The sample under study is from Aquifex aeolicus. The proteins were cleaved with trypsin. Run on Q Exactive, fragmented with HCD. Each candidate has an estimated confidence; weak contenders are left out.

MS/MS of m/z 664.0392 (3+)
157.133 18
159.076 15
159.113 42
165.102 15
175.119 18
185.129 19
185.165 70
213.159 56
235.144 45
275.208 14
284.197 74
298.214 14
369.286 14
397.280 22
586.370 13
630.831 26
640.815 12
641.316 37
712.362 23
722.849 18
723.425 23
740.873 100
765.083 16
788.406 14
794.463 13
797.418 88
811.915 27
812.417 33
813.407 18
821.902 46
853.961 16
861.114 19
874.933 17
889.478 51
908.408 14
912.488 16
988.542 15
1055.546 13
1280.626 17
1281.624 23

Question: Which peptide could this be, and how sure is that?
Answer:
- VIAILGYGSQGHAHALNLR [confident, 99%]

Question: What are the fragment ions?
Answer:
157.133,IA-28 internal
175.119,y1
185.129,IA internal
185.165,a2
213.159,b2
284.197,b3
298.214,IAI internal
369.286,a4
397.280,b4
586.370,y5
630.831,y12^2
712.362,y13^2
723.425,y6
740.873,y14^2
788.406,y15-18^2
794.463,y7
797.418,y15^2
853.961,y16^2
889.478,y17^2
988.542,y9

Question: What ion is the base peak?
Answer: The peak at m/z 740.873 is y14^2: the last 14 residues (GYGSQGHAHALNLR), charge 2+.